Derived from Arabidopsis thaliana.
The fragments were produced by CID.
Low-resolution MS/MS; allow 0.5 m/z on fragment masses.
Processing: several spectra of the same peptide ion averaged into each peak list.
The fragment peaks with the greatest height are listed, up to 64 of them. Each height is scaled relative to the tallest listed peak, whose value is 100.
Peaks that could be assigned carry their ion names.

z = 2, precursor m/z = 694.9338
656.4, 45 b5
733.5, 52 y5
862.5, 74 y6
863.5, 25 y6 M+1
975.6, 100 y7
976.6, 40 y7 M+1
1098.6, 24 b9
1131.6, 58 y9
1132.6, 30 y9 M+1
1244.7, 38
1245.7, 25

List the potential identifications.
[+144.1021]-IGVIESLLEK[+144.1021]
Certainty: 0.99